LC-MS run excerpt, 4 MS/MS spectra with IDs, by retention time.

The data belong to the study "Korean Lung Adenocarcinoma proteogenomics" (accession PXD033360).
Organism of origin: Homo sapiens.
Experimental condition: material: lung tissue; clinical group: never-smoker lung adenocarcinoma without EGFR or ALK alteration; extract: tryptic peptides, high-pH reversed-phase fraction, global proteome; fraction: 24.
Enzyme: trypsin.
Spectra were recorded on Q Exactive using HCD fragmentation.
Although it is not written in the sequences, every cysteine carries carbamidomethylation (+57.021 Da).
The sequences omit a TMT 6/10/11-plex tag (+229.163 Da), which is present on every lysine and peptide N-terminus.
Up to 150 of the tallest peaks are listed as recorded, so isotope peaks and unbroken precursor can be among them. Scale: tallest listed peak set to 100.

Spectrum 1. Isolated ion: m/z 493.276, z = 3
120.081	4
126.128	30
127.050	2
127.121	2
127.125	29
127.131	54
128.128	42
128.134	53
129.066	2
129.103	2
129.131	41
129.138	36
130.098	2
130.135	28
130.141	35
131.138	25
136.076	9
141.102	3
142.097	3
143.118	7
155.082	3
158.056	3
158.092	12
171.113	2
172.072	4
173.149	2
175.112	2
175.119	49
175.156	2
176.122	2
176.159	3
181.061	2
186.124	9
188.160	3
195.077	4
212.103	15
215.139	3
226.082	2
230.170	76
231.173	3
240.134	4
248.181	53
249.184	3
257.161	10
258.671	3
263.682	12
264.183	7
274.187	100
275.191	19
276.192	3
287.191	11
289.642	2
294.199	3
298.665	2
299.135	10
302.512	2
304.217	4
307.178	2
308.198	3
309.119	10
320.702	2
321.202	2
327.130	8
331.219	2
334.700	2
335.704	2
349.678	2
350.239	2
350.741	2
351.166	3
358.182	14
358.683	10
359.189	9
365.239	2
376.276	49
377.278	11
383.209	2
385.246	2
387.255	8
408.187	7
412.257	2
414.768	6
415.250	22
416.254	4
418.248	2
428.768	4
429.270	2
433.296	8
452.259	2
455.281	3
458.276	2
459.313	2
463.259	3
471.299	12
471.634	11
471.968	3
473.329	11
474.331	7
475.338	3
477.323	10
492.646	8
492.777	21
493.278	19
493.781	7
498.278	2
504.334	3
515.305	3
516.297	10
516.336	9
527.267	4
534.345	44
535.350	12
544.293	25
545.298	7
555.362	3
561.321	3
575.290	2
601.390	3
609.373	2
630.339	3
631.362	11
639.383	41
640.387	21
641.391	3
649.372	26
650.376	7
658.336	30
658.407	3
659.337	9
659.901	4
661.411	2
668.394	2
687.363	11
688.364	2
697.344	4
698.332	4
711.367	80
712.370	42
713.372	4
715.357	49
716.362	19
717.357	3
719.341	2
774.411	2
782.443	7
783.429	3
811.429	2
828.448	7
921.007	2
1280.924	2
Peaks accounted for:
| m/z | ion |
|---|---|
| 126.128 | reporter ion |
| 127.121 | reporter ion |
| 127.125 | reporter ion |
| 127.131 | reporter ion |
| 128.128 | reporter ion |
| 128.134 | reporter ion |
| 129.131 | reporter ion |
| 129.138 | reporter ion |
| 130.135 | reporter ion |
| 130.141 | reporter ion |
| 131.138 | reporter ion |
| 230.170 | whole tag |
| 231.173 | whole tag isotope |
| 258.671 | y3-H2O++ |
| 287.191 | b1 |
| 376.276 | y1 |
| 377.278 | y1 isotope |
| 387.255 | a2 |
| 415.250 | b2 |
| 416.254 | b2 isotope |
| 459.313 | y2-H2O |
| 477.323 | y2 |
| 516.297 | a3 |
| 516.336 | y3-H2O |
| 527.267 | b3-NH3 |
| 534.345 | y3 |
| 535.350 | y3 isotope |
| 544.293 | b3 |
| 545.298 | b3 isotope |
| 630.339 | a4 |
| 631.362 | y4-H2O |
| 649.372 | y4 |
| 650.376 | y4 isotope |
| 658.336 | b4 |
| 659.337 | b4 isotope |
| 687.363 | a5 |
| 688.364 | a5 isotope |
| 697.344 | b5-H2O |
| 698.332 | b5-NH3 |
| 715.357 | b5 |
| 716.362 | b5 isotope |
| 828.448 | b6 |
Interpretation: GQENGLDGTK at M+1 (confidence 99%)
Explained intensity: 50%
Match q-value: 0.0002

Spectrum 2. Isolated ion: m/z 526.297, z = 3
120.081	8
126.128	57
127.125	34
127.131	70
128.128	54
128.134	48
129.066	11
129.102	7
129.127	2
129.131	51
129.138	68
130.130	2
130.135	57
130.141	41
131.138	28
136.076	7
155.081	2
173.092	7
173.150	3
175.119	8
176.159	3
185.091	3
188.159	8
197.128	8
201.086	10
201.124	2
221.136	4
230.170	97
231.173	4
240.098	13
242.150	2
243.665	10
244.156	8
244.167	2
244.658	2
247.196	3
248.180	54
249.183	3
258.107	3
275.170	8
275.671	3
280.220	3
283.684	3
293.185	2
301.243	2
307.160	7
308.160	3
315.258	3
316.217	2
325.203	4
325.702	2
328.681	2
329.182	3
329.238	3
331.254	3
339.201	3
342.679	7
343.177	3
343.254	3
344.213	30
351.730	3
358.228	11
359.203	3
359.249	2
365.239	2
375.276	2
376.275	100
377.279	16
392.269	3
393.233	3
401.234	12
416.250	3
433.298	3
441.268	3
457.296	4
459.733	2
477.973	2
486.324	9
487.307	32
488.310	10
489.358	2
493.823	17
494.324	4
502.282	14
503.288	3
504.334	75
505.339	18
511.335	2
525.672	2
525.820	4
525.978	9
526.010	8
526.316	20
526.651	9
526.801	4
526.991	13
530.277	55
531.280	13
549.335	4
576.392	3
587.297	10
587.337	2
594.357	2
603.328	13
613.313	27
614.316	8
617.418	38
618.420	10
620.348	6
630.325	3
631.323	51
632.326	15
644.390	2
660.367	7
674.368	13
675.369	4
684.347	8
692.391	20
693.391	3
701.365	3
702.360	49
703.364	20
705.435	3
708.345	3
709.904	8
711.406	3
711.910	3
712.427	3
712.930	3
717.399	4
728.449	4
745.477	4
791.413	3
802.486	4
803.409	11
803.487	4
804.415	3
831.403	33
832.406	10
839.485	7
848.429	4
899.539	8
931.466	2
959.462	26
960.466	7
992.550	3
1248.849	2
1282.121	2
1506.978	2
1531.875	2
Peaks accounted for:
| m/z | ion |
|---|---|
| 126.128 | reporter ion |
| 127.125 | reporter ion |
| 127.131 | reporter ion |
| 128.128 | reporter ion |
| 128.134 | reporter ion |
| 129.127 | reporter ion |
| 129.131 | reporter ion |
| 129.138 | reporter ion |
| 130.130 | reporter ion |
| 130.135 | reporter ion |
| 130.141 | reporter ion |
| 131.138 | reporter ion |
| 155.081 | int. TA-H2O |
| 173.092 | int. TA |
| 201.086 | int. AE |
| 230.170 | whole tag |
| 231.173 | whole tag isotope |
| 240.098 | int. EQ-H2O |
| 242.150 | int. QL |
| 244.156 | y2-NH3++ |
| 244.658 | y2-NH3++ isotope |
| 258.107 | int. EQ |
| 316.217 | a1 |
| 344.213 | b1 |
| 359.249 | y1-NH3 |
| 376.275 | y1 |
| 377.279 | y1 isotope |
| 401.234 | b2 |
| 486.324 | y2-H2O |
| 487.307 | y2-NH3 |
| 488.310 | y2-NH3 isotope |
| 502.282 | a3 |
| 503.288 | a3 isotope |
| 504.334 | y2 |
| 505.339 | y2 isotope |
| 530.277 | b3 |
| 531.280 | b3 isotope |
| 603.328 | a4 |
| 613.313 | b4-H2O |
| 614.316 | b4-H2O isotope |
| 617.418 | y3 |
| 618.420 | y3 isotope |
| 631.323 | b4 |
| 632.326 | b4 isotope |
| 674.368 | a5 |
| 675.369 | a5 isotope |
| 684.347 | b5-H2O |
| 702.360 | b5 |
| 703.364 | b5 isotope |
| 728.449 | y4-NH3 |
| 745.477 | y4 |
| 803.409 | a6 |
| 804.415 | a6 isotope |
| 831.403 | b6 |
| 832.406 | b6 isotope |
| 931.466 | a7 |
| 959.462 | b7 |
| 960.466 | b7 isotope |
Interpretation: NGETAEQLQK at M+1 (confidence 99%)
Explained intensity: 74%
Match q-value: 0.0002

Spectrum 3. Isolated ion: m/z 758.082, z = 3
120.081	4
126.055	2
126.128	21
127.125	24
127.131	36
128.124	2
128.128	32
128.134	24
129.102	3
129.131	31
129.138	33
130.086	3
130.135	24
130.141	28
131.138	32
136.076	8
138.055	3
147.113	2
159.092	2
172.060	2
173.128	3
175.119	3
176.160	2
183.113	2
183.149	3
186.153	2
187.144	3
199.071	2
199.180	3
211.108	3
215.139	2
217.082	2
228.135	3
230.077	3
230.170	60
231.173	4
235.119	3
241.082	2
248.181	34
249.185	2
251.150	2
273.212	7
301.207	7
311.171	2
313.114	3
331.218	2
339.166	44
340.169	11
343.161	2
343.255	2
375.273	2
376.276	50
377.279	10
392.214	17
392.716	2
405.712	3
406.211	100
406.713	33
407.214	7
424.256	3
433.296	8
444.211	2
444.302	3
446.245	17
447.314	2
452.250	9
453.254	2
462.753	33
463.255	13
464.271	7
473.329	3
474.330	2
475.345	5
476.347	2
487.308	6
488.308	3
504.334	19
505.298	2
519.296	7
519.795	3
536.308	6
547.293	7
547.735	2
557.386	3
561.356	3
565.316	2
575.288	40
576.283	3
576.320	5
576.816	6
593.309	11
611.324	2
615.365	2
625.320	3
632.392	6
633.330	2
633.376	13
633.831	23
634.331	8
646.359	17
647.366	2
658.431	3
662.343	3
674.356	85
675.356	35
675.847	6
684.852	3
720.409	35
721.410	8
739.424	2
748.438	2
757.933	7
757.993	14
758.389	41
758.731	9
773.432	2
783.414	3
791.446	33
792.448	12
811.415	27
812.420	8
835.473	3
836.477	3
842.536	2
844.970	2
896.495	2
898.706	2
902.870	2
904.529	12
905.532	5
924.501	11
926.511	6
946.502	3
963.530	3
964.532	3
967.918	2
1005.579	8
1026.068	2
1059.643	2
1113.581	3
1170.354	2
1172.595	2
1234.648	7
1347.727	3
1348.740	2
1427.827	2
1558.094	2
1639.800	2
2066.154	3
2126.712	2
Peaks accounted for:
| m/z | ion |
|---|---|
| 126.128 | reporter ion |
| 127.125 | reporter ion |
| 127.131 | reporter ion |
| 128.124 | reporter ion |
| 128.128 | reporter ion |
| 128.134 | reporter ion |
| 129.131 | reporter ion |
| 129.138 | reporter ion |
| 130.135 | reporter ion |
| 130.141 | reporter ion |
| 131.138 | reporter ion |
| 187.144 | int. TL-CO |
| 199.071 | int. DT-H2O |
| 215.139 | int. TL |
| 217.082 | int. DT |
| 228.135 | int. LN |
| 230.077 | int. ND |
| 230.170 | whole tag |
| 231.173 | whole tag isotope |
| 251.150 | int. HL |
| 331.218 | b1 |
| 343.161 | int. LND |
| 376.276 | y1 |
| 377.279 | y1 isotope |
| 406.211 | b5++ |
| 406.713 | b5++ isotope |
| 407.214 | b5++ 2nd isotope |
| 444.211 | int. LNDT |
| 446.245 | b2 |
| 462.753 | b6++ |
| 463.255 | b6++ isotope |
| 487.308 | y2-NH3 |
| 488.308 | y2-NH3 isotope |
| 504.334 | y2 |
| 519.296 | b7++ |
| 519.795 | b7++ isotope |
| 547.293 | a3 |
| 575.288 | b3 |
| 576.320 | b8++ |
| 615.365 | y3-H2O |
| 625.320 | b9-NH3++ |
| 633.376 | y3 |
| 633.831 | b9++ |
| 634.331 | b9++ isotope |
| 646.359 | a4 |
| 647.366 | a4 isotope |
| 674.356 | b4 |
| 675.356 | b4 isotope |
| 675.847 | b10-NH3++ |
| 720.409 | y4 |
| 721.410 | y4 isotope |
| 773.432 | y5-H2O |
| 791.446 | y5 |
| 792.448 | y5 isotope |
| 811.415 | b5 |
| 812.420 | b5 isotope |
| 904.529 | y6 |
| 905.532 | y6 isotope |
| 924.501 | b6 |
| 1005.579 | y7 |
| 1234.648 | y9 |
| 1347.727 | y10 |
| 1348.740 | y10 isotope |
Interpretation: TDEVHLLNDTLASEQK at M+1 (confidence 99%)
Explained intensity: 72%
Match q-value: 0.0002

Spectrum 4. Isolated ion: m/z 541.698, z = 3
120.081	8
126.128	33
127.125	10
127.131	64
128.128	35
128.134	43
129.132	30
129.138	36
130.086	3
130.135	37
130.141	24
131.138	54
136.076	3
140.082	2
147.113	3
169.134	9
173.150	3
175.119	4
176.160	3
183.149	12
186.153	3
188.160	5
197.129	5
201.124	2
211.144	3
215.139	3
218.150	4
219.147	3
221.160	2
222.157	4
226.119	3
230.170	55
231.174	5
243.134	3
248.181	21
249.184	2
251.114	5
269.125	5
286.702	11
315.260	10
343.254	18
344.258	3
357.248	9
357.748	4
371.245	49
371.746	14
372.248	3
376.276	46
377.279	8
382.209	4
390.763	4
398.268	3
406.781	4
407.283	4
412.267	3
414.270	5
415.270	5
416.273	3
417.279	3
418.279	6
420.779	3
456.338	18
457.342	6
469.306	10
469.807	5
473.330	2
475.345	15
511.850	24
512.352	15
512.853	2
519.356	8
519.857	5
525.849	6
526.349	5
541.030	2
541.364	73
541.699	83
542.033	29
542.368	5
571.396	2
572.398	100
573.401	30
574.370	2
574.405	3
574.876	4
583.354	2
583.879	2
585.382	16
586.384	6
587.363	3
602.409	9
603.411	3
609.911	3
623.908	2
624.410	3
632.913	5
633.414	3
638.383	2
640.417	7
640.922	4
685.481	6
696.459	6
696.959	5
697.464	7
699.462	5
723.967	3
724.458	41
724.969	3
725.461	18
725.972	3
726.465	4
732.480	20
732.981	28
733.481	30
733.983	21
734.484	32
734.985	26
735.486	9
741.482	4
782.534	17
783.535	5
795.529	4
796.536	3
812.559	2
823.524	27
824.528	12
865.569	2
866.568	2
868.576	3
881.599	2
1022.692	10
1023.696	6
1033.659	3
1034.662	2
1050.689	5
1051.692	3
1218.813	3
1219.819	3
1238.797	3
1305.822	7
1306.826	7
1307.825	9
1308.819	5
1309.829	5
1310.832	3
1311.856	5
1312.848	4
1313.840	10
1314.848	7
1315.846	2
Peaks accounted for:
| m/z | ion |
|---|---|
| 126.128 | reporter ion |
| 127.125 | reporter ion |
| 127.131 | reporter ion |
| 128.128 | reporter ion |
| 128.134 | reporter ion |
| 129.132 | reporter ion |
| 129.138 | reporter ion |
| 130.135 | reporter ion |
| 130.141 | reporter ion |
| 131.138 | reporter ion |
| 169.134 | int. VP-CO |
| 183.149 | int. PI-CO |
| 197.129 | int. VP |
| 211.144 | int. PI |
| 215.139 | int. LE-CO |
| 230.170 | whole tag |
| 231.174 | whole tag isotope |
| 243.134 | int. LE |
| 286.702 | y3++ |
| 315.260 | a1 |
| 343.254 | b1 |
| 344.258 | b1 isotope |
| 371.245 | b4++ |
| 371.746 | b4++ isotope |
| 372.248 | b4++ 2nd isotope |
| 376.276 | y1 |
| 377.279 | y1 isotope |
| 412.267 | b5-NH3++ |
| 420.779 | b5++ |
| 456.338 | b2 |
| 457.342 | b2 isotope |
| 469.306 | b6++ |
| 469.807 | b6++ isotope |
| 475.345 | y2 |
| 519.356 | y7++ |
| 519.857 | y7++ isotope |
| 525.849 | b7++ |
| 526.349 | b7++ isotope |
| 541.364 | p+++ |
| 541.699 | p+++ isotope |
| 542.033 | p+++ 2nd isotope |
| 542.368 | p+++ 3rd isotope |
| 572.398 | y3 |
| 573.401 | y3 isotope |
| 574.370 | b8++ |
| 574.405 | y3 2nd isotope |
| 574.876 | y8-H2O++ |
| 583.879 | y8++ |
| 585.382 | b3 |
| 586.384 | b3 isotope |
| 623.908 | b9++ |
| 624.410 | b9++ isotope |
| 640.417 | y9++ |
| 640.922 | y9++ isotope |
| 685.481 | y4 |
| 724.458 | b4-NH3 |
| 725.461 | b4-NH3 isotope |
| 726.465 | b4-NH3 2nd isotope |
| 741.482 | b4 |
| 782.534 | y5 |
| 783.535 | y5 isotope |
| 823.524 | b5-NH3 |
| 824.528 | b5-NH3 isotope |
| 881.599 | y6 |
| 1022.692 | a7 |
| 1023.696 | a7 isotope |
| 1033.659 | b7-NH3 |
| 1034.662 | b7-NH3 isotope |
| 1050.689 | b7 |
| 1051.692 | b7 isotope |
Interpretation: LLERVPIPVK at M+1 (confidence 99%)
Explained intensity: 71%
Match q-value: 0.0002